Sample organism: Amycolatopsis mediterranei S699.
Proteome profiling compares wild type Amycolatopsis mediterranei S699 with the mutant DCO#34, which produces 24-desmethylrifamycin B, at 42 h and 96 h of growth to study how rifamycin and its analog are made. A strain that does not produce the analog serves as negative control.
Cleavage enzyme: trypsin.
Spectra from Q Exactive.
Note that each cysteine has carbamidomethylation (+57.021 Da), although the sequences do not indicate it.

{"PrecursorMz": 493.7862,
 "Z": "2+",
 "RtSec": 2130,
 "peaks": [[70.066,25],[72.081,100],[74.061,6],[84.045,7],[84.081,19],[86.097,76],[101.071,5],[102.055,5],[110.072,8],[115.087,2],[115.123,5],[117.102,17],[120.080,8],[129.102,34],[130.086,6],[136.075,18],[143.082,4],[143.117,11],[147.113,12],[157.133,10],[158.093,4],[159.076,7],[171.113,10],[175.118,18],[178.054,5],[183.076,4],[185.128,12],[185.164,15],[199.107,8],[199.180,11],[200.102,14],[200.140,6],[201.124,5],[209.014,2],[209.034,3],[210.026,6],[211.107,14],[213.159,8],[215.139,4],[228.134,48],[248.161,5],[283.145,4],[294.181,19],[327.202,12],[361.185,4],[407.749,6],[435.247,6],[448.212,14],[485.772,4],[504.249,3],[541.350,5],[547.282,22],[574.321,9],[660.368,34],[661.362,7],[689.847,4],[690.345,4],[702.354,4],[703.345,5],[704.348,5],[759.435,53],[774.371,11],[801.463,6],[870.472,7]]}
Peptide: VQVIVSGER
Probability: 99%
Modified residues: none
Chemical formula: C42H75N13O14
Error: +2.2 ppm
Explained intensity: 55%
Taxon: Amycolatopsis mediterranei
Residues the ladder does not order: V1-Q2, G7-E8
Annotated peaks:
  175.118 y1+
  361.185 y3+
  448.212 y4+
  547.282 y5+
  660.368 y6+
  759.435 y7+
  228.134 b2+
  327.202 b3+
  158.093 y1-NH3+
  870.472 y8-NH3+
  435.247 y8-H2O++
  211.107 b2-NH3+
  200.140 a2+
  185.164 internal VI-CO
  213.159 internal VI
  72.081 Imm-V
  84.045 Imm-E-H2O
  86.097 Imm-L/I
  101.071 Imm-Q
  102.055 Imm-E